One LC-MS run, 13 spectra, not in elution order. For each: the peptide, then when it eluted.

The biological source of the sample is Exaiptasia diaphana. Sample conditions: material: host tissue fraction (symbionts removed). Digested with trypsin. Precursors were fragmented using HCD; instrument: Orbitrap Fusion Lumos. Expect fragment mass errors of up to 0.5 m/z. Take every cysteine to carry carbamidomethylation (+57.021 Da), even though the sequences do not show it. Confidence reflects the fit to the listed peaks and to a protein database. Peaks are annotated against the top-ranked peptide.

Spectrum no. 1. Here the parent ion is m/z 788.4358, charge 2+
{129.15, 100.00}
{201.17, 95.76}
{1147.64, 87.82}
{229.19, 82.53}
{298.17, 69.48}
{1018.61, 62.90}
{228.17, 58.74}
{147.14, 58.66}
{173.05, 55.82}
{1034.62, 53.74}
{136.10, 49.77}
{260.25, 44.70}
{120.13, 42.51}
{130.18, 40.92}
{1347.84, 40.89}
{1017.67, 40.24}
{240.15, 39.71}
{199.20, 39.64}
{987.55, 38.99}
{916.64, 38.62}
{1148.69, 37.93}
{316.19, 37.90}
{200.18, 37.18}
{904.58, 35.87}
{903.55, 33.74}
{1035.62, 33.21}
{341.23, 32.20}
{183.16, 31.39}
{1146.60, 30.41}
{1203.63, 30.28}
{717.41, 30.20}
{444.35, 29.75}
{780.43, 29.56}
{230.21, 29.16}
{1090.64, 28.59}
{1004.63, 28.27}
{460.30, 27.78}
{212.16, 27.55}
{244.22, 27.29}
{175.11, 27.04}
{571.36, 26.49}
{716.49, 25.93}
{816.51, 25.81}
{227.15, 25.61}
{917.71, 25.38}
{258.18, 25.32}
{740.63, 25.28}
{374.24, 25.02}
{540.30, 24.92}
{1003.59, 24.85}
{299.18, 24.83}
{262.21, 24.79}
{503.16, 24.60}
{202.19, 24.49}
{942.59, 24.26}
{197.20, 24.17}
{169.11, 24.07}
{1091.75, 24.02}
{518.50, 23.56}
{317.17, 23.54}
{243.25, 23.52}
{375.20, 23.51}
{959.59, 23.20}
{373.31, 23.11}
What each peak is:
mz,ion
147.14,y1 +K
260.25,y2 +L
373.31,y3 +L
444.35,y4 +A
916.64,y8
1090.64,y10 +SS
258.18,b2 +KE
904.58,b8
1203.63,b11 +VEA
129.15,y1-H2O
243.25,y2-NH3
240.15,b2-H2O
1003.59,y9 or b9
120.13,immonium F
917.71,y8 iso1
1091.75,y10 iso1
Proposed peptides:
* KEVESSPFVEALLK - near certain
RT: 52.1 min

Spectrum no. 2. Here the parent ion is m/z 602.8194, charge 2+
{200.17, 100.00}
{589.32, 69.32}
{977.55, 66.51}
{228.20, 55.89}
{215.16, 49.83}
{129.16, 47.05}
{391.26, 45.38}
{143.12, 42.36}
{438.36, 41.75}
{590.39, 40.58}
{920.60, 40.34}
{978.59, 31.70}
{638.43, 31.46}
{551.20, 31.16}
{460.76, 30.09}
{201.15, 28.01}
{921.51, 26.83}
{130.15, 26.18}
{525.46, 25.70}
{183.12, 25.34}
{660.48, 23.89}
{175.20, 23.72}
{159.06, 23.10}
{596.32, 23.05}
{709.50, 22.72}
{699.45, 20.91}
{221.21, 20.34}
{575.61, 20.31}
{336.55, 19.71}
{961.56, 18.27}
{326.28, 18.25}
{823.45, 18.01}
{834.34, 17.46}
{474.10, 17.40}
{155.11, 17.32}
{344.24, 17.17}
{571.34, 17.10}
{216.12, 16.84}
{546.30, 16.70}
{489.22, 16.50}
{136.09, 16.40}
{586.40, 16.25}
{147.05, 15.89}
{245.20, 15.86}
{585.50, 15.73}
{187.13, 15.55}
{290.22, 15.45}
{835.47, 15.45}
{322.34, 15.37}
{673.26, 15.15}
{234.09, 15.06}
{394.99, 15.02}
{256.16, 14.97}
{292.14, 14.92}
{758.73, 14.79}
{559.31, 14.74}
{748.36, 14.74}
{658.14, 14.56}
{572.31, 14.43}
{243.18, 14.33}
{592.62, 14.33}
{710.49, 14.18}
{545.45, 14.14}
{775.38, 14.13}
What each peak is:
mz,ion
147.05,y1 +K
234.09,y2 +S
438.36,y4 +GF
551.20,y5 +I
638.43,y6 +S
709.50,y7 +A
823.45,y8 +N
920.60,y9 +P
460.76,y9²⁺
977.55,y10 +G
228.20,b2 +NL
129.16,y1-H2O
200.17,a2
921.51,y9 iso1
978.59,y10 iso1
Proposed peptides:
* NLGPNASIGFSK - near certain
RT: 35.7 min

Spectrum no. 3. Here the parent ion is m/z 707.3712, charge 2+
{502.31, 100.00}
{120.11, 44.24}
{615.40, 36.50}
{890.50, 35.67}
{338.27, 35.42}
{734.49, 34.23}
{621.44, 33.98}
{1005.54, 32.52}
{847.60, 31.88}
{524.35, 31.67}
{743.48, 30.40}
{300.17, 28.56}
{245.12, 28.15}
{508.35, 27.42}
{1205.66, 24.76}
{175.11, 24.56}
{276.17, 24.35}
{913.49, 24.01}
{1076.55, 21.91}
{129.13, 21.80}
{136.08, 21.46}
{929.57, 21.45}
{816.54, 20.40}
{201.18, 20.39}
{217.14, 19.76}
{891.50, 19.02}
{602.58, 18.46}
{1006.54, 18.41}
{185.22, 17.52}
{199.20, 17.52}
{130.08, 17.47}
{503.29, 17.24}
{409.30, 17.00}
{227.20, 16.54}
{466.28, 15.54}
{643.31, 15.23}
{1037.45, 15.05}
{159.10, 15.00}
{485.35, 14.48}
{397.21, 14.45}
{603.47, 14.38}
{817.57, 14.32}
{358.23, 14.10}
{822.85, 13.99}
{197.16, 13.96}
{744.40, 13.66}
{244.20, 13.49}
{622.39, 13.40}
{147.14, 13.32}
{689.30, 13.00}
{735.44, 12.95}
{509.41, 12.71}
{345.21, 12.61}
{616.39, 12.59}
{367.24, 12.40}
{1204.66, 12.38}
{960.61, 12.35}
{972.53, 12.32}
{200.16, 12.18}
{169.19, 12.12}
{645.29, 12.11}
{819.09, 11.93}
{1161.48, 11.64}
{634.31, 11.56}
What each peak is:
mz,ion
175.11,y1 +R
276.17,y2 +T
502.31,y4 +PE
615.40,y5 +L
743.48,y6 +Q
890.50,y7 +F
1005.54,y8 +D
1076.55,y9 +A
338.27,b3 +[-17.0265]-QLL
409.30,b4 +A
524.35,b5 +D
197.16,a2
120.11,immonium F
503.29,y4 iso1
616.39,y5 iso1
744.40,y6 iso1
891.50,y7 iso1
1006.54,y8 iso1
Proposed peptides:
* [-17.0265]-QLLADFQLPETR - near certain
RT: 75.6 min

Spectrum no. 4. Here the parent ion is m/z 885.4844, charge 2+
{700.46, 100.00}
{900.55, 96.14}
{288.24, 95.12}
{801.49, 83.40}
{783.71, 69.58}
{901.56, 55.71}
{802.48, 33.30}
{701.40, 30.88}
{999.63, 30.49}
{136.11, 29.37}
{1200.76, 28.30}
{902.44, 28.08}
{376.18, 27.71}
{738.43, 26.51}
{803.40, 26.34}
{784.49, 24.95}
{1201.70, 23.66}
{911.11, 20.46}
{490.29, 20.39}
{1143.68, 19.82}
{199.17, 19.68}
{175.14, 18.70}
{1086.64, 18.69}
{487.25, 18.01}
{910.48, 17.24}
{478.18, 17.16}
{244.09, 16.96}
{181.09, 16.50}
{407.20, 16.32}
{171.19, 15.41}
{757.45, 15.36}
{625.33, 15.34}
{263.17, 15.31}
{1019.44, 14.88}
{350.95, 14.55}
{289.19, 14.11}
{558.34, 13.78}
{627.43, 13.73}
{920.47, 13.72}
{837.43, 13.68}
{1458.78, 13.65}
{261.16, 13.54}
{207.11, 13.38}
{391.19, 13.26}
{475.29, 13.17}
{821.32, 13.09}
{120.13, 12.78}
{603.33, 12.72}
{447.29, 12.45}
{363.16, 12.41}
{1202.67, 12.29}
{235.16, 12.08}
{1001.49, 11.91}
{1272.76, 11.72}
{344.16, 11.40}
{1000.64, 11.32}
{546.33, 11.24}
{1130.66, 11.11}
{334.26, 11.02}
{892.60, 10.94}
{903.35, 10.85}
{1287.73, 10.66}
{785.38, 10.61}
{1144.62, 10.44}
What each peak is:
mz,ion
175.14,y1 +R
288.24,y2 +I
627.43,y5 +PEI
1130.66,y9
1201.70,y10 +A
1272.76,y11 +A
783.71,y14²⁺ +PPV
1143.68,b11
136.11,immonium Y
1144.62,b11 iso1
1202.67,y10 iso1
Proposed peptides:
* GM[+15.9949]PPVAAYLNIPEIIR - near certain
RT: 67.4 min

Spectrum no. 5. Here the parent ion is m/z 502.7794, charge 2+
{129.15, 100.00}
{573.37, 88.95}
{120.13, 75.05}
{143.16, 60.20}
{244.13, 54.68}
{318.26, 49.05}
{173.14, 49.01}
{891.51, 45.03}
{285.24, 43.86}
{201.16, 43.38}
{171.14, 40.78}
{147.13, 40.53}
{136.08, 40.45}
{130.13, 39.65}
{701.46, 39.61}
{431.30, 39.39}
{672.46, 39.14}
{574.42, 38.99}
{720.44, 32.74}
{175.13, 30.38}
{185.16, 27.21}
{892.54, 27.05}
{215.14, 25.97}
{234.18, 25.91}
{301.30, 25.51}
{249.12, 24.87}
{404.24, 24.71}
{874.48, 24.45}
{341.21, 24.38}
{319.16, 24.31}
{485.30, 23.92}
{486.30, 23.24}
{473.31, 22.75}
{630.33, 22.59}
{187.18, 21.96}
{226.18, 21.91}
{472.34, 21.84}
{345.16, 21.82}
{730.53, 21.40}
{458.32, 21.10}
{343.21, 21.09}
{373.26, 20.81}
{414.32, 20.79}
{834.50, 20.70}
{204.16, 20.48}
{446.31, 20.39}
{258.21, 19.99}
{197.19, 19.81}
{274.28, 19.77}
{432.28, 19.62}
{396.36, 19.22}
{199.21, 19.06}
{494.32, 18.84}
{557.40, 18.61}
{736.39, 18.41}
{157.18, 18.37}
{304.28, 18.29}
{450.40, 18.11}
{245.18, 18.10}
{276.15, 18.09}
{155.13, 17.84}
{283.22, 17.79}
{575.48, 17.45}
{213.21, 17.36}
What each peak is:
mz,ion
147.13,y1 +K
204.16,y2 +G
318.26,y3 +N
431.30,y4 +L
573.37,y6 +AA
720.44,y7 +F
834.50,y8 +N
891.51,y9 +G
446.31,y9²⁺
171.14,b2 +LG
285.24,b3 +N
432.28,b4 +F
129.15,y1-H2O
187.18,y2-NH3
874.48,y9-NH3
557.40,b6-NH3
143.16,a2
404.24,a4
414.32,y4-NH3 or b4-H2O
485.30,b5-H2O or y5-NH3
120.13,immonium F
892.54,y9 iso1
Proposed peptides:
* LGNFAALNGK - near certain
RT: 32.2 min

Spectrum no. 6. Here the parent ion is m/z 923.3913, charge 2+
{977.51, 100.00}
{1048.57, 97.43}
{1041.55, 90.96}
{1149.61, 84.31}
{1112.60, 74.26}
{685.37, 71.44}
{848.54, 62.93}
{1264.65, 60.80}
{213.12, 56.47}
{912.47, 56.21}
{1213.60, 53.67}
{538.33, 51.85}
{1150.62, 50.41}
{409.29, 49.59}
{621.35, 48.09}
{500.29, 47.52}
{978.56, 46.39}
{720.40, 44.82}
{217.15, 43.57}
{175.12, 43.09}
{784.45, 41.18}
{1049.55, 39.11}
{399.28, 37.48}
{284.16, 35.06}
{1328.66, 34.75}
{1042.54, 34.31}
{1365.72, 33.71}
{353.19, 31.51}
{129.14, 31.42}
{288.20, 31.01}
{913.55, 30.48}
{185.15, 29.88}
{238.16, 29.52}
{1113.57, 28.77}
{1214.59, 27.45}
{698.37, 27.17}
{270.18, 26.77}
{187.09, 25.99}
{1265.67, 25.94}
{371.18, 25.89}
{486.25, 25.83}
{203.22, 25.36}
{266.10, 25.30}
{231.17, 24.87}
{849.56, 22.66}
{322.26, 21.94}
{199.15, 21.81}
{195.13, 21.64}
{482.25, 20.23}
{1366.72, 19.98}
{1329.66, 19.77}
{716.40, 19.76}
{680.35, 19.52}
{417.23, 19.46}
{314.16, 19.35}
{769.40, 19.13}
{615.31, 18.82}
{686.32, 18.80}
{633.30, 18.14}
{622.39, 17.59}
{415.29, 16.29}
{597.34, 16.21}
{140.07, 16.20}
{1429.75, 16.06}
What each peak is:
mz,ion
175.12,y1 +R
322.26,y2 +F
409.29,y3 +S
538.33,y4 +E
685.37,y5 +M[+15.9949]
784.45,y6 +V
912.47,y7 +Q
1041.55,y8 +E
1112.60,y9 +A
1213.60,y10 +T
1328.66,y11 +D
1429.75,y12 +T
231.17,b2 +ET
417.23,b4 +AD
633.30,b6 +TD
213.12,b2-H2O
284.16,b3-H2O
399.28,b4-H2O
500.29,b5-H2O
615.31,b6-H2O
716.40,b7-H2O
203.22,a2
686.32,y5 iso1
913.55,y7 iso1
1042.54,y8 iso1
1113.57,y9 iso1
1214.59,y10 iso1
1329.66,y11 iso1
Proposed peptides:
* ETADTDTAEQVM[+15.9949]ESFR - near certain
RT: 40.7 min

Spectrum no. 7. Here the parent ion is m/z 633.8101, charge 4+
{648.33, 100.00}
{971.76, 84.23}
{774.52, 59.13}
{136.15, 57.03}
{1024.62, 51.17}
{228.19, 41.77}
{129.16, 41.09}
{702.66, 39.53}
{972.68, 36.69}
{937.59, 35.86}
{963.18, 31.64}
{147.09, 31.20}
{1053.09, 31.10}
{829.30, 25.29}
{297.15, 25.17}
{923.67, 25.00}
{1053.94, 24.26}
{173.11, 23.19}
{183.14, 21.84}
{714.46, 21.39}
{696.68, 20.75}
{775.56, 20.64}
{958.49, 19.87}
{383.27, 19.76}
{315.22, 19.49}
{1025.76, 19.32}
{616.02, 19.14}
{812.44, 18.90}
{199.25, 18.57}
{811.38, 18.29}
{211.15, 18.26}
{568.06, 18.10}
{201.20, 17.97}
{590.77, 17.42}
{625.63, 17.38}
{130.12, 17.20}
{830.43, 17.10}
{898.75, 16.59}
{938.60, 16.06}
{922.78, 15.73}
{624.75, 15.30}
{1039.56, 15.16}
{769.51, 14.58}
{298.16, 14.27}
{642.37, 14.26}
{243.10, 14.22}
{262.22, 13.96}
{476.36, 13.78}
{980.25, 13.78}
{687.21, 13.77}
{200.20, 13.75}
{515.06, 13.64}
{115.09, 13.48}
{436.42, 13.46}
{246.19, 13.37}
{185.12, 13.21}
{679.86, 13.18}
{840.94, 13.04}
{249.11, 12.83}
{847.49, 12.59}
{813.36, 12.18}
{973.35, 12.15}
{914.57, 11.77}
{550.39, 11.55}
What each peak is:
mz,ion
147.09,y1 +K
262.22,y2 +D
476.36,y4 +TI
714.46,y6 +HT
958.49,y8 +ED
971.76,y17²⁺
648.33,y17³⁺
1053.09,y18²⁺ +Y
702.66,y18³⁺
228.19,b2 +LN
315.22,b3 +S
129.16,y1-H2O
812.44,y7-NH3
211.15,b2-NH3
136.15,immonium Y
813.36,y7-NH3 iso1
Proposed peptides:
* LNSIYPSTNKNNDIEDHTTIDK - near certain
RT: 31.3 min

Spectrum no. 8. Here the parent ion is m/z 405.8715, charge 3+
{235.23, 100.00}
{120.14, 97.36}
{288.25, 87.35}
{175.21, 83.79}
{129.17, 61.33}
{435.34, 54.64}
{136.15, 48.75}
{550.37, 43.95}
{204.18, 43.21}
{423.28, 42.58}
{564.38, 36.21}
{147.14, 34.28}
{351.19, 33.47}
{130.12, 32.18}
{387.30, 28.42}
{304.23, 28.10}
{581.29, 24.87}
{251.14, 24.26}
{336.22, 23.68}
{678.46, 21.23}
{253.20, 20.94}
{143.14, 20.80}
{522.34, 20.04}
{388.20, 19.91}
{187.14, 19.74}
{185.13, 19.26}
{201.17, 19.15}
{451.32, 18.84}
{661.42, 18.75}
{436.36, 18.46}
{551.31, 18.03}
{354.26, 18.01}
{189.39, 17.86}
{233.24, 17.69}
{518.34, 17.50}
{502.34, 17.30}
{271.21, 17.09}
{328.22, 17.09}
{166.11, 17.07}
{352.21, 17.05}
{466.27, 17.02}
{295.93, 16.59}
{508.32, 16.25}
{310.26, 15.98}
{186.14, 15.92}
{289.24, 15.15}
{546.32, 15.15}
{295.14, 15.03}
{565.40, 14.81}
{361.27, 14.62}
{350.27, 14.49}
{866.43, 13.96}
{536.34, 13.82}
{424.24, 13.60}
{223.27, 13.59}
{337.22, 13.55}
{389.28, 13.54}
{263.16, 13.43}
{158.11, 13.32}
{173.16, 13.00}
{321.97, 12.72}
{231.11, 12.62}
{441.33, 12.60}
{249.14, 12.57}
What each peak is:
mz,ion
147.14,y1 +K
204.18,y2 +G
351.19,y3 +F
466.27,y4 +D
581.29,y5 +D
866.43,y8 +DGL
502.34,y9²⁺ +H
350.27,b3 +VLH
233.24,b4²⁺ +D
522.34,b5 +G
129.17,y1-H2O
187.14,y2-NH3
120.14,immonium F
Proposed peptides:
* VLHDGLDDFGK - near certain
RT: 30.1 min

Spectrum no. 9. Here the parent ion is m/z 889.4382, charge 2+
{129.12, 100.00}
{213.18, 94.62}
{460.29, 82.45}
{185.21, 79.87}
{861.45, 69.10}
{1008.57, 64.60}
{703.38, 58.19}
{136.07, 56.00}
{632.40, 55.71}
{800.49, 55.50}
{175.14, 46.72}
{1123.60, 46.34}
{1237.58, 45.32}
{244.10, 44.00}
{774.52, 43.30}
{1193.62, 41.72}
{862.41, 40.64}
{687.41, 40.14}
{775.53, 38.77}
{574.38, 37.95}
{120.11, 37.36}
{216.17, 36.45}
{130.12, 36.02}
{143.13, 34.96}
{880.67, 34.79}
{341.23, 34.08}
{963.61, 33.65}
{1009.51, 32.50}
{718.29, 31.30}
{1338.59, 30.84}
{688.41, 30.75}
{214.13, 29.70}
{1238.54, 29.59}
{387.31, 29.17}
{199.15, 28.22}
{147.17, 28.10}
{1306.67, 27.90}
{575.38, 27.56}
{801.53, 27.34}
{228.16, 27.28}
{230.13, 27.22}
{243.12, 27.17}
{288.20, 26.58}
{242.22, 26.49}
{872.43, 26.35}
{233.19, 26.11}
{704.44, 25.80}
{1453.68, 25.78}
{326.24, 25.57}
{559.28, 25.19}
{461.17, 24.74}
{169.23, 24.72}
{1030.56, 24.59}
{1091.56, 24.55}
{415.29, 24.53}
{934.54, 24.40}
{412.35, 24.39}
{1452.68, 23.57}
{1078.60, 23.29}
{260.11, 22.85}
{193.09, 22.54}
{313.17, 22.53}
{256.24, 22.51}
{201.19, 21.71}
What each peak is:
mz,ion
175.14,y1 +R
460.29,y4 +GVE
632.40,y6 +GD
703.38,y7 +A
774.52,y8 +A
861.45,y9 +S
1008.57,y10 +F
1123.60,y11 +D
1237.58,y12 +N
1338.59,y13 +T
1452.68,y14 +N
213.18,b2 +VL
326.24,b3 +I
185.21,a2
412.35,a4
880.67,precursor-H2O²⁺
120.11,immonium F
461.17,y4 iso1
704.44,y7 iso1
862.41,y9 iso1
1009.51,y10 iso1
1238.54,y12 iso1
1453.68,y14 iso1
Proposed peptides:
* VLINTNDFSAAGDGVER - near certain
RT: 49.3 min

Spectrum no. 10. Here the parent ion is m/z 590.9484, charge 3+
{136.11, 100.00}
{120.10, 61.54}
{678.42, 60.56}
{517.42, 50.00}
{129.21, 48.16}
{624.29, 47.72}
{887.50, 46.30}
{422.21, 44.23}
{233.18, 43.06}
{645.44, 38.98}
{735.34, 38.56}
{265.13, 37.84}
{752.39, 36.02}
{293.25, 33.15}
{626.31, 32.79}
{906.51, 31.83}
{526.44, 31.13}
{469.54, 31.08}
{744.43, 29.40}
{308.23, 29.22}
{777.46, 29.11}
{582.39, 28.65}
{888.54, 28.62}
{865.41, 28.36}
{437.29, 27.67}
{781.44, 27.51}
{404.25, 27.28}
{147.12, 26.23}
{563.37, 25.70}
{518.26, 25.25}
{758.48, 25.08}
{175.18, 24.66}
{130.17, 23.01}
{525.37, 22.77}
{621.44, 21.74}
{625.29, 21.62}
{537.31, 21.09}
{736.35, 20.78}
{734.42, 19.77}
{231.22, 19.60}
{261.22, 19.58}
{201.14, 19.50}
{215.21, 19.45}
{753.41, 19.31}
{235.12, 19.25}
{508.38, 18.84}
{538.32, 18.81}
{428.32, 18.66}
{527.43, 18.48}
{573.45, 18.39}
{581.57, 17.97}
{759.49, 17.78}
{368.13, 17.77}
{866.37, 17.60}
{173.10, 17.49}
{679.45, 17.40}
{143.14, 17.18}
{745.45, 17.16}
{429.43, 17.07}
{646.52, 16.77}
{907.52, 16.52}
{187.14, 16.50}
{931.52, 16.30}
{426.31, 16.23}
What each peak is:
mz,ion
147.12,y1 +K
422.21,y3 +CD
537.31,y4 +D
624.29,y5 +S
752.39,y6 +Q
865.41,y7 +L
308.23,b3 +GHL
563.37,b6 +IAA
678.42,b7 +D
777.46,b8 +V
906.51,b9 +E
129.21,y1-H2O
735.34,y6-NH3
625.29,y5 iso1
679.45,b7 iso1
736.35,y6-NH3 iso1
753.41,y6 iso1
866.37,y7 iso1
907.52,b9 iso1
Proposed peptides:
* GHLIAADVELQSDCDK - near certain
RT: 33.5 min

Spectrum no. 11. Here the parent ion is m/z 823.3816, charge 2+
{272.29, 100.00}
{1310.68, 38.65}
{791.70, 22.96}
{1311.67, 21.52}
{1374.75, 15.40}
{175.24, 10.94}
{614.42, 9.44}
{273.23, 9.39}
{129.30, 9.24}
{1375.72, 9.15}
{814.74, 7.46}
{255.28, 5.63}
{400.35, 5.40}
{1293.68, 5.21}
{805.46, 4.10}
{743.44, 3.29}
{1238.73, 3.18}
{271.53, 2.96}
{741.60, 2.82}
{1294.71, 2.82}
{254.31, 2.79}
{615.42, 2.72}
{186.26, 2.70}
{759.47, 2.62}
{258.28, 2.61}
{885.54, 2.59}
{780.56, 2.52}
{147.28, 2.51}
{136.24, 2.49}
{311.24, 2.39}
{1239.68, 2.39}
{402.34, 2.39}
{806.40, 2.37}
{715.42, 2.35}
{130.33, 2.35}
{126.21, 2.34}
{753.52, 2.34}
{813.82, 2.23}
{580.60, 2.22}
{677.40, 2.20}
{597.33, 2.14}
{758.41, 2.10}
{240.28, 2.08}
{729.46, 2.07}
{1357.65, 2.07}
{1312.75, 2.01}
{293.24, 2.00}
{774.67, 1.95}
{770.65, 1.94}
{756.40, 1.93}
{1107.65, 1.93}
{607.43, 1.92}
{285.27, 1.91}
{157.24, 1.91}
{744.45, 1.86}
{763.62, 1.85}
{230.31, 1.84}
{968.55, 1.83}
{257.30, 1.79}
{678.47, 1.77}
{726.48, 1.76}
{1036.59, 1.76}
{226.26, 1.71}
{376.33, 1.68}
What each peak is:
mz,ion
175.24,y1 +R
272.29,y2 +P
285.27,b2 +RQ
400.35,b3 +D
614.42,b5 +VD
743.44,b6 +E
1374.75,b12
157.24,y1-H2O
254.31,y2-H2O
255.28,y2-NH3
885.54,y8-H2O
597.33,b5-NH3
1357.65,b12-NH3
129.30,a1
257.30,a2
715.42,a6
615.42,b5 iso1
744.45,b6 iso1
1375.72,b12 iso1
Proposed peptides:
* RQDVDEM[+15.9949]INAADPR - near certain
RT: 21.8 min

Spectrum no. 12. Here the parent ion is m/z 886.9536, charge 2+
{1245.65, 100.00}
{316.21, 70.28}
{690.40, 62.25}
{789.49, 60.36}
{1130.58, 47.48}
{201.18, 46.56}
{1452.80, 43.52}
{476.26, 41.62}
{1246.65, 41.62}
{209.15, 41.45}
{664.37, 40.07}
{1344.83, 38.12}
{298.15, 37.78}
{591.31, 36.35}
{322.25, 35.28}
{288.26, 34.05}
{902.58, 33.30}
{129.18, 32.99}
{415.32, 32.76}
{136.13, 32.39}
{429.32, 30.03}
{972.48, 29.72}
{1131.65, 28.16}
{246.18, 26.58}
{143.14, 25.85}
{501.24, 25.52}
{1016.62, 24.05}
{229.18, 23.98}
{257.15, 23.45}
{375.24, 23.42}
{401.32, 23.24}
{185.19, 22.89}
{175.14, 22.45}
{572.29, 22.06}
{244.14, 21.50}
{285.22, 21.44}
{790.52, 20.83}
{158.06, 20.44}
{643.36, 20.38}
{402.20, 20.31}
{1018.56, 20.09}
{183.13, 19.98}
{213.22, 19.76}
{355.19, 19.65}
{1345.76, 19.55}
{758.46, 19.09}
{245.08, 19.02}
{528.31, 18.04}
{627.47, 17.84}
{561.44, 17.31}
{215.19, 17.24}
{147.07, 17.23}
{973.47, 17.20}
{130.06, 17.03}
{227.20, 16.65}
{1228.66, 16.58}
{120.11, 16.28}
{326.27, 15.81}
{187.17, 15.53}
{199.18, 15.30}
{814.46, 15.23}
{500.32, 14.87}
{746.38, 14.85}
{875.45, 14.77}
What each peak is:
mz,ion
175.14,y1 +R
246.18,y2 +A
375.24,y3 +E
476.26,y4 +T
591.31,y5 +D
690.40,y6 +V
789.49,y7 +V
902.58,y8 +L
1016.62,y9 +N
1130.58,y10 +N
1245.65,y11 +D
1344.83,y12 +V
201.18,b2 +IS
316.21,b3 +D
429.32,b4 +L
528.31,b5 +V
643.36,b6 +D
158.06,y1-NH3
229.18,y2-NH3
1228.66,y11-NH3
183.13,b2-H2O
298.15,b3-H2O
288.26,a3
401.32,a4
500.32,a5
790.52,y7 iso1
1131.65,y10 iso1
1246.65,y11 iso1
1345.76,y12 iso1
Proposed peptides:
* ISDLVDNNLVVDTEAR - near certain
RT: 53.2 min

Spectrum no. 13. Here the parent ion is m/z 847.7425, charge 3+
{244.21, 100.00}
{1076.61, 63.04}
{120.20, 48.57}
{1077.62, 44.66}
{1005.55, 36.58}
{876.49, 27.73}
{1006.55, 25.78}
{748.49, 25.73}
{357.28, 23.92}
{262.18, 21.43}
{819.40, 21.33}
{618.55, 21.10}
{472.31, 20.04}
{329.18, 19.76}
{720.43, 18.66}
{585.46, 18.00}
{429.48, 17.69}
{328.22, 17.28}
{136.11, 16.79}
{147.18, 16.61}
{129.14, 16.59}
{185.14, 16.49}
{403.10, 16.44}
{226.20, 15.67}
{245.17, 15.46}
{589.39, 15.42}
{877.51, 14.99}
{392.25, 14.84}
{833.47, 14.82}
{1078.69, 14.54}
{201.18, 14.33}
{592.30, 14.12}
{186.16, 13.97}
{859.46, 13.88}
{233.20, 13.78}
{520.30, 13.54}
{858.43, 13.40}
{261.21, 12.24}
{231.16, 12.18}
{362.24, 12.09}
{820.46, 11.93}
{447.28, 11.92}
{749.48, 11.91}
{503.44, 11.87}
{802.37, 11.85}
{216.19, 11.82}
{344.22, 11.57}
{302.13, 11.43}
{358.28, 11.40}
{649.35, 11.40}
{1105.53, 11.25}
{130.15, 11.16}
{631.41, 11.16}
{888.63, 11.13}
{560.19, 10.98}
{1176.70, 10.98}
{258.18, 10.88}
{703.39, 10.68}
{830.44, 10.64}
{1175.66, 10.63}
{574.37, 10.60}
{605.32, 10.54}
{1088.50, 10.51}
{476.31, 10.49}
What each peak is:
mz,ion
147.18,y1 +K
244.21,y2 +P
357.28,y3 +I
472.31,y4 +D
585.46,y5 +L
748.49,y6 +Y
876.49,y7 +Q
1005.55,y8 +E
503.44,y8²⁺
1076.61,y9 +A
1175.66,y10 +V
231.16,b2 +DD
328.22,b3 +P
592.30,b5 +YT
819.40,b7 +NL
1105.53,b10 +NTA
833.47,b15²⁺
129.14,y1-H2O
226.20,y2-H2O
859.46,y7-NH3
802.37,b7-NH3
1088.50,b10-NH3
888.63,b16-H2O²⁺
120.20,immonium F
136.11,immonium Y
749.48,y6 iso1
820.46,b7 iso1
877.51,y7 iso1
1006.55,y8 iso1
1077.62,y9 iso1
Proposed peptides:
* DDPYTNLNTAFNVAEQYLDIPK - near certain
RT: 83.5 min